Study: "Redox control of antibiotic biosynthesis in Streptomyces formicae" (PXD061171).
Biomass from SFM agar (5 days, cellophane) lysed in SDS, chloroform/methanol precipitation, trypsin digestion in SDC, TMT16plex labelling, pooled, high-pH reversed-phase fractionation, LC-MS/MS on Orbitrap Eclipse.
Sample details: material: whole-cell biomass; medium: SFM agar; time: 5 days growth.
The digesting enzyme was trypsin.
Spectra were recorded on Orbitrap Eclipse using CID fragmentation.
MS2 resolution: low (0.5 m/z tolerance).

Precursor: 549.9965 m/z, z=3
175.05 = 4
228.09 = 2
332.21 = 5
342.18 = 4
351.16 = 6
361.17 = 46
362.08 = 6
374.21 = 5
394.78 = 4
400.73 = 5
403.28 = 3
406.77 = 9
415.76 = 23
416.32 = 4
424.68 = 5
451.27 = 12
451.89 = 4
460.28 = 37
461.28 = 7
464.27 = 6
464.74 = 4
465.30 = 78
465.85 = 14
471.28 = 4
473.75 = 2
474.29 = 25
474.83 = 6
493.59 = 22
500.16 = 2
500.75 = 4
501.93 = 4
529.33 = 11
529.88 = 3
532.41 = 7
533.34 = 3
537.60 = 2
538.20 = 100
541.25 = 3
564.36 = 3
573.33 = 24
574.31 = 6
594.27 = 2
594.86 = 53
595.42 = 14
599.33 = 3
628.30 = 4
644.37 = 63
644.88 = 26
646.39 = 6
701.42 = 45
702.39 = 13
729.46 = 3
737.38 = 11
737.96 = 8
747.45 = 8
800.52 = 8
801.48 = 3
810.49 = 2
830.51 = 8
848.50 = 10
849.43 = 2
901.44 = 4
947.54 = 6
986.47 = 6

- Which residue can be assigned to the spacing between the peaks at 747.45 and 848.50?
  Gap of 101.05 observed, consistent with residue mass 101.05 for threonine (T).

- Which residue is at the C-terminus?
  Residue: arginine (R).

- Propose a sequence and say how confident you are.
  (+304.21)-LDLTTVQLVWR (0.99)

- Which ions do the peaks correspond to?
  175.05 -> y1 +R; 361.17 -> y2 +W; 460.28 -> y3 +V; 573.33 -> y4 +L; 701.42 -> y5 +Q; 351.16 -> y5++; 800.52 -> y6 +V; 400.73 -> y6++; 901.44 -> y7 +T; 451.27 -> y7++; 501.93 -> y8++ +T; 646.39 -> b3 +(+304.21)-LDL; 747.45 -> b4 +T; 848.50 -> b5 +T; 947.54 -> b6 +V; 474.29 -> b6++; 538.20 -> b7++ +Q; 594.86 -> b8++ +L; 644.37 -> b9++ +V; 737.38 -> b10++ +W; 729.46 -> b4-H2O; 830.51 -> b5-H2O; 415.76 -> b5-H2O++; 465.30 -> b6-H2O++; 529.33 -> b7-H2O++; 362.08 -> y2 isotope; 461.28 -> y3 isotope; 574.31 -> y4 isotope; 702.39 -> y5 isotope; 801.48 -> y6 isotope; 849.43 -> b5 isotope

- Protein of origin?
  Phenazine biosynthesis protein PhzF like (KY5_2291, A0A291Q6G4), residues 202 to 212 (other genes whose proteins hold it: 1).